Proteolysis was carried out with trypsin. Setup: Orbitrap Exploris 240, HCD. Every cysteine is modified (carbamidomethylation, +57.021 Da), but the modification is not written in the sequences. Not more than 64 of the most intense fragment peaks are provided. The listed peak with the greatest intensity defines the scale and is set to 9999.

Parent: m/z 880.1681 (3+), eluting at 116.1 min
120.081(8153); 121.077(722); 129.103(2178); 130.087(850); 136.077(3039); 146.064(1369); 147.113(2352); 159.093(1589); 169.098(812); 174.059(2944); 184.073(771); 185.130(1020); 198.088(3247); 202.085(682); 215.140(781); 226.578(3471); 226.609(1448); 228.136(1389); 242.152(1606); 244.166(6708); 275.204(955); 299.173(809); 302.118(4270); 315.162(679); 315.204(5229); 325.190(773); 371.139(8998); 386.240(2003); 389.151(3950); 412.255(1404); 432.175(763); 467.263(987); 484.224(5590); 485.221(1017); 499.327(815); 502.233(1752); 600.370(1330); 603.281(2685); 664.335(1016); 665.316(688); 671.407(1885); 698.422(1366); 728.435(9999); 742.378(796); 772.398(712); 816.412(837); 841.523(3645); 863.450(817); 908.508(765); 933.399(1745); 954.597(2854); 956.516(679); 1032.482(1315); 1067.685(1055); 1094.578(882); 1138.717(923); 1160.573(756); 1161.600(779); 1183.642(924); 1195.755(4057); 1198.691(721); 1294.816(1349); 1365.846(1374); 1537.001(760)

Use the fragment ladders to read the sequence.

Precursor (3+) at m/z 880.1681: neutral mass 2637.482 Da.

For the y series, read from the C-terminus and start from water plus a proton (19.018):
y1 147.113: +128.095 = K
y2 244.166: +97.053 = P
y3 315.204: +71.038 = A
y4 386.240: +71.036 = A
y5 499.327: +113.087 = L/I
y6 600.370: +101.043 = T
y7 671.407: +71.037 = A
y8 728.435: +57.028 = G
y9 841.523: +113.088 = L/I
y10 954.597: +113.074 = L/I
y11 1067.685: +113.088 = L/I
y12 1138.717: +71.032 = A
y13 1195.755: +57.038 = G
y14 1294.816: +99.061 = V
y15 1365.846: +71.030 = A
MH+ exceeds the last y ion by 1272.64, corresponding to residues left unassigned

b-ion ladder, read starting at the N-terminus, from a single proton (1.007):
b1 174.059: +173.052 = M with the terminal +42.01
b2 302.118: +128.059 = Q
b3 389.151: +87.033 = S
b4 502.233: +113.082 = L/I
b5 603.281: +101.048 = T
b(n) 933.399: +330.118 = residues left unassigned
b(n) 1032.482: +99.083 = V

Joining the ladders at b 1032.482 and y 1365.846: 241.17 = possibly K + L/I (order not shown)

These steps get as far as [Acetyl]-MQSLT[330.118 Da]V[241.17 Da]AVGALLLGATLAAPK, leaving the gaps open. L stands for leucine or isoleucine, which have the same mass.

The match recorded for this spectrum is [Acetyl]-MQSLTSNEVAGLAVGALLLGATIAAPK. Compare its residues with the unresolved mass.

330.118 = SNE (calculated 330.118)
241.17 = AGL (calculated 241.143)
Whole peptide: calculated 2637.441 Da, measured 2637.482.

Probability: 90%
Fragment assignments:
mz,ion
129.103,y1-H2O
130.087,y1-NH3
146.064,a1
147.113,y1
169.098,internal-AP
174.059,b1
184.073,internal-SN-H2O
185.130,internal-LA
202.085,internal-SN
215.140,internal-LT
228.136,internal-VAG
242.152,internal-AGL
244.166,y2
299.173,internal-AVGA
302.118,b2
315.204,y3
371.139,b3-H2O
386.240,y4
389.151,b3
412.255,y9-H2O++
432.175,internal-TSNE
484.224,b4-H2O
499.327,y5
502.233,b4
600.370,y6
603.281,b5
671.407,y7
728.435,y8
841.523,y9
933.399,b8
954.597,y10
1032.482,b9
1067.685,y11
1138.717,y12
1195.755,y13
1294.816,y14
1365.846,y15